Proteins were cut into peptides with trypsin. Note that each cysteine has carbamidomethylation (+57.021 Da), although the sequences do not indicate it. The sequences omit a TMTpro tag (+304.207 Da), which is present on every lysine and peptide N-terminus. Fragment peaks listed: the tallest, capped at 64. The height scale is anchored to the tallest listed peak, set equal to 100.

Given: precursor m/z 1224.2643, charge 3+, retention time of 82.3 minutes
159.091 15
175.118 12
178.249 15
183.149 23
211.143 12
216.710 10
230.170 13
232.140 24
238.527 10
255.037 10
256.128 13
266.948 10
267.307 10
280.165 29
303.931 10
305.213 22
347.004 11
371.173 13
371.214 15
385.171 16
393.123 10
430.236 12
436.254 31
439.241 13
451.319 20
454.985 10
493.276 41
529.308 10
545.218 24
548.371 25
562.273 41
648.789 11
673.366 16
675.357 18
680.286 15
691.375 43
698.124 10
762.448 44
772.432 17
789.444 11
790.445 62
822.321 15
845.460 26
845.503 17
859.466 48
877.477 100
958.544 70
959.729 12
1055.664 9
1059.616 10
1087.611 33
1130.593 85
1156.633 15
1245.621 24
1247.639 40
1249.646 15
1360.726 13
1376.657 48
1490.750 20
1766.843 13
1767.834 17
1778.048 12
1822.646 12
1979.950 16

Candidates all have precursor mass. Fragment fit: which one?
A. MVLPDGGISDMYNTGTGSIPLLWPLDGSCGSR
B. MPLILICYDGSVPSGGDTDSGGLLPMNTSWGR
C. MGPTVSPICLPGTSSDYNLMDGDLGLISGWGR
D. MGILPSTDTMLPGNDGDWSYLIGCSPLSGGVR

Candidate C. b and y ions matched in the spectrum: 3 for A, 3 for B, 18 for C and 5 for D.

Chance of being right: 99%
Fragment assignments: y1 (175.118) | y2 (232.140) | y5 (562.273) | y6 (675.357) | y8 (845.460) | y9 (958.544) | y11 (1130.593) | y12 (1245.621) | y13 (1376.657) | y16 (1766.843) | b1 (436.254) | b2 (493.276) | b4 (691.375) | b5 (790.445) | b6 (877.477) | b8 (1087.611) | b9 (1247.639) | b10 (1360.726) | b4-H2O (673.366) | b5-H2O (772.432) | b6-H2O (859.466) | a5 (762.448) | a8 (1059.616) | internal-PI-CO (183.149) | internal-PI (211.143) | internal-GPT (256.128) | internal-PIC (371.173) | internal-PGTSSD (545.218) | Imm-W (159.091) | tag ion (305.213) | y16 13C (1767.834)